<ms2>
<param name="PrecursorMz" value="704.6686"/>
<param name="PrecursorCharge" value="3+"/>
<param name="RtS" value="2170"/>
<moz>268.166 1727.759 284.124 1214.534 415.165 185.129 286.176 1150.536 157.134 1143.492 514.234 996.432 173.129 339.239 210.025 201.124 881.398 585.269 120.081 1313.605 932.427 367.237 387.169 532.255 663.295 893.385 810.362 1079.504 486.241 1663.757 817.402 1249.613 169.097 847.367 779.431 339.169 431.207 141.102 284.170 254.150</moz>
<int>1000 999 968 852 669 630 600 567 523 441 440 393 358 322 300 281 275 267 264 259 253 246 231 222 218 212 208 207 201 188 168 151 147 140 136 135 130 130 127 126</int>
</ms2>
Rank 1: LATVPADMVAFDAFMTM(+15.99)HK 99%
Modified residues: oxidation on M17
Theoretical neutral mass: 2110.9890 Da
Cleavages seen: 13 of 18
Neutral mass: 2110.984 Da
Stretches of unproven order: L1-A2, P5-M8, H18-K19
Ions assigned: 120.081: immonium F | 141.102: internal PA-CO | 157.134: a2 | 169.097: internal PA | 173.129: internal TV-CO | 185.129: b2 | 201.124: internal TV | 268.166: b3-H2O | 284.124: internal PAD | 284.170: y2 | 286.176: b3 | 367.237: b4-H2O | 415.165: internal PADM | 431.207: y3 | 514.234: internal PADMV | 532.255: y4 | 585.269: internal PADMVA | 663.295: y5 | 810.362: y6 | 817.402: y7-CH4SO | 881.398: y7 | 932.427: y8-CH4SO | 996.432: y8 | 1079.504: y9-CH4SO | 1143.492: y9 | 1150.536: y10-CH4SO | 1214.534: y10 | 1313.605: y11 | 1663.757: y15-CH4SO | 1727.759: y15

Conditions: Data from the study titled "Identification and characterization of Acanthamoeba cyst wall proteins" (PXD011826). The sample was sourced from Acanthamoeba castellanii str. Neff. Recorded for this sample: strain: Neff; material: purified mature cyst walls. Protein cleavage by trypsin.